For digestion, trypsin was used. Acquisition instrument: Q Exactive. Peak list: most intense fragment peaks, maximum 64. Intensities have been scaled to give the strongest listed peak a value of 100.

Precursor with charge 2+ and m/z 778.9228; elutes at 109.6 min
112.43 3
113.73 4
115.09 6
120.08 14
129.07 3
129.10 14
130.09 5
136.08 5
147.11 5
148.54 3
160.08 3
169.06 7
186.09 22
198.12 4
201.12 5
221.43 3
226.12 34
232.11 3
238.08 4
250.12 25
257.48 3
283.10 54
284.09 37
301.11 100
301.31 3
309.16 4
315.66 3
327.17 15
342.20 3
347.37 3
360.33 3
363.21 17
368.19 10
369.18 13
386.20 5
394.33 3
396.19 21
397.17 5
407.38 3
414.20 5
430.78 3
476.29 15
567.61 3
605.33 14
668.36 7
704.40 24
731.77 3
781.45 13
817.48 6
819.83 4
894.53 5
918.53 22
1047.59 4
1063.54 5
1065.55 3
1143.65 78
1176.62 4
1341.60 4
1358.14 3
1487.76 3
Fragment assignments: y1+ 147.11; y2+ 250.12; y3+ 363.21; y4+ 476.29; y5+ 605.33; y6+ 704.40; y7+ 817.48; y8+ 918.53; y10+ 1143.65; b2+ 186.09; b3+ 301.11; b4+ 414.20; y1-H2O+ 129.10; y1-NH3+ 130.09; y2-H2O+ 232.11; b2-NH3+ 169.06; b3-H2O+ 283.10; b3-NH3+ 284.09; b4-H2O+ 396.19; b4-NH3+ 397.17; b10-H2O+ 1063.54; b11-H2O+ 1176.62; a4+ 386.20; int(PQ-CO) 198.12; int(PQ) 226.12; int(PQT-H2O) 309.16; int(PQT) 327.17; int(LVE) 342.20; int(PQTLVE) 668.36
Peptide: QGDLPQTLVELLCK [0.99]
Monoisotopic mass: 1555.8280 Da; Precursor error: +2.0 ppm; Intensity explained: 79%; Bonds covered: 11 of 13